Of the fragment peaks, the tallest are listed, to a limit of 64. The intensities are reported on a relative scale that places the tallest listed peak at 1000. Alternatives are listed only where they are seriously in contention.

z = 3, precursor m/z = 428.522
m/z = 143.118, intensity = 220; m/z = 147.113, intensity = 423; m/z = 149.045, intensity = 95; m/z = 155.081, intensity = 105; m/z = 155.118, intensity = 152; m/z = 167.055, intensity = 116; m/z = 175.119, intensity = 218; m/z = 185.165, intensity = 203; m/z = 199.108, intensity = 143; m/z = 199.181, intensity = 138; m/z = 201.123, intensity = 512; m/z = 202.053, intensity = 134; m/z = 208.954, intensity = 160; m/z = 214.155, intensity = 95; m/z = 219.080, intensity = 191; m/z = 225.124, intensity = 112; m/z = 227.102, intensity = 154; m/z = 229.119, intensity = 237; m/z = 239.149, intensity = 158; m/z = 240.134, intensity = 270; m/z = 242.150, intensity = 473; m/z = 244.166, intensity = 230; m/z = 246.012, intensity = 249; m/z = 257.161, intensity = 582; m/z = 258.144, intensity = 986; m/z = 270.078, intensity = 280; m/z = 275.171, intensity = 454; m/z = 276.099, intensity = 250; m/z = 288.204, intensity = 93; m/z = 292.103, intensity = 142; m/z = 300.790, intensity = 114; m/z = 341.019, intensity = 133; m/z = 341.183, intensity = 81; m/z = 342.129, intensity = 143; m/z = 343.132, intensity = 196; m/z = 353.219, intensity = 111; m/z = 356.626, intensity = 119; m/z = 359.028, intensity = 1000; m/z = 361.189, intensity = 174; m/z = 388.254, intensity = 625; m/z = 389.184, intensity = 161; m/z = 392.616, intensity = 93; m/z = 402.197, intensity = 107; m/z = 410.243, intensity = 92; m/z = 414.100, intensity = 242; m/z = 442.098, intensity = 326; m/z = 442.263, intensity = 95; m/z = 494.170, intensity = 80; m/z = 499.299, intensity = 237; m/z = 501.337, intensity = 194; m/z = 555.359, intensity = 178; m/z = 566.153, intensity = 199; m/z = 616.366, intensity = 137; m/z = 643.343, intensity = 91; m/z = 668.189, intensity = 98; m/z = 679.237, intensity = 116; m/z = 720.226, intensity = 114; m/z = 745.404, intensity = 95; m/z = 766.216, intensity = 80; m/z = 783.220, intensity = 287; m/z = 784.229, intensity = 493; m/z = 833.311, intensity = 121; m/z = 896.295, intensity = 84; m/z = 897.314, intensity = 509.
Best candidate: AM(+15.99)GLPEDLIQK, carrying an iron(III) ion in place of three protons (+52.911 Da) at an undetermined site, very likely
Protein: Fatty acid-binding protein, liver (Fabp1, P02692); Protein's organism: Rattus norvegicus; Measured neutral mass: 1282.544 Da
Annotation: y(1) = 147.113; y(2) = 275.171; y(3) = 388.254; y(4) = 501.337; y(5) = 616.366; b(2) = 219.080; b(3) = 276.099; b(4) = 389.184; b(6) = 668.189; b(7) = 783.220; b(8) = 896.295; y(2)-H2O = 257.161; y(2)-NH3 = 258.144; b(2)-CH4SO = 155.081; a(4) = 361.189

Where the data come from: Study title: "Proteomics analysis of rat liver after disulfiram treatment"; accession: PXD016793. The sample material stems from Rattus norvegicus. Recorded for this sample: strain: Sprague-Dawley; material: liver; treatment: none (standard diet alone); dose: 0 mg/kg body weight; medium: standard diet; time: 12 weeks. Digested with trypsin. The fragmentation method was HCD, and the measurements were made on Q Exactive.